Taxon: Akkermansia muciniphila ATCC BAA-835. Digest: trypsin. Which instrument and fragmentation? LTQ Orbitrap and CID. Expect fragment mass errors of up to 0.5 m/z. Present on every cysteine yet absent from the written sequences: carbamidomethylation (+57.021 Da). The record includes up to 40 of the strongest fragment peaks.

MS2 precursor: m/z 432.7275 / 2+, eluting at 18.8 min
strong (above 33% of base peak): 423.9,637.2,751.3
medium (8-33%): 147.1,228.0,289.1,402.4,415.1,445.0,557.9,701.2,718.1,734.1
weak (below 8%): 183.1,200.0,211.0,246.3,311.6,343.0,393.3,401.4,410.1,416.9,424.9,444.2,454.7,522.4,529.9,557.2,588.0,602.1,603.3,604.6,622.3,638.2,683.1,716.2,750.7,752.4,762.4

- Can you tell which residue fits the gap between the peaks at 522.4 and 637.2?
  Peak-to-peak difference 114.8; matches aspartate (D), residue mass 115.0.

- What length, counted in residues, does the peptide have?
  It contains 7 residues.

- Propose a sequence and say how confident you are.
    INDEFVK	very high

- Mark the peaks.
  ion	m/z
y1	147.1
a2	200.0
b2-NH3	211.0
b2	228.0
y2	246.3
b3	343.0
y3	393.3
precursor-H2O++	423.9
y4	522.4
b5-NH3	602.1
y5	637.2
y5 13C	638.2
b6-NH3	701.2
b6	718.1
y6	751.3
y6 13C	752.4

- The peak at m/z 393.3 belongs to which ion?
  The peak at m/z 393.3 is the ion y3, which here means the last 3 residues (FVK), charge 1+.

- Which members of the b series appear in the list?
  b2, b3 and b6.